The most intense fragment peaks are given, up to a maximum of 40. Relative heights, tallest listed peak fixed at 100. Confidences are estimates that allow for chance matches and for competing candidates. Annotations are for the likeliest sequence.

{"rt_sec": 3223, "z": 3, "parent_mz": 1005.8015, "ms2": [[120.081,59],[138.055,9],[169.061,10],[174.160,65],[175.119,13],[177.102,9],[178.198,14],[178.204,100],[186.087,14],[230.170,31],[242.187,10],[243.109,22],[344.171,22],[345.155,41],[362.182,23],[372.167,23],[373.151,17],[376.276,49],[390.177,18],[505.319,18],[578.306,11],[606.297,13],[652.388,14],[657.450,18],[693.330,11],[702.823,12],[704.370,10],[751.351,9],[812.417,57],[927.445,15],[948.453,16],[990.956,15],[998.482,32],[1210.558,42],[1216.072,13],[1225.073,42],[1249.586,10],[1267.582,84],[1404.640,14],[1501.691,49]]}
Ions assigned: immonium F 120.081 | b2-NH3 169.061 | b2 186.087 | cleaved tag 230.170 | b3 243.109 | a4 362.182 | b4-H2O 372.167 | b4-NH3 373.151 | y1 376.276 | b4 390.177 | y2 505.319 | b13++ 606.297 | y3 652.388 | y10++ 702.823 | y11++ 751.351 | y4 812.417 | y5 927.445 | y6 998.482 | y8 1210.558 | y9 1267.582 | y10 1404.640 | y11 1501.691
Top candidate: QGGFLP[+15.9949]GGGSLHSAMTPHGPDADC[+57.0215]FEK[+229.1629] [70%]; else QGGFLPGGGSLHSAM[+15.9949]TPHGPDADC[+57.0215]FEK[+229.1629] [20%]
Same sequence; the site is what is uncertain.
Protein match: Homogentisate 1,2-dioxygenase (Hgd, O09173)
Neutral mass: 3014.383 Da

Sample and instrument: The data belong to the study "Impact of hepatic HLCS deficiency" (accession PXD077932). The sample comes from Mus musculus. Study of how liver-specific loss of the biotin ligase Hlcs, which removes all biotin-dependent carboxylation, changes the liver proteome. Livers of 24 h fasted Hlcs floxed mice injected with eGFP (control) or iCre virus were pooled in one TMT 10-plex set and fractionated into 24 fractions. Sample details: run type: fraction series; material: liver; genotype: Hlcs floxed; time: 24 h fasted; tmt mix: eGFP-injected control and iCre-injected Hlcs liver knockout; fraction: 15. The sample was digested using trypsin. Instrument used: Orbitrap Fusion Lumos. Fragmentation used: HCD.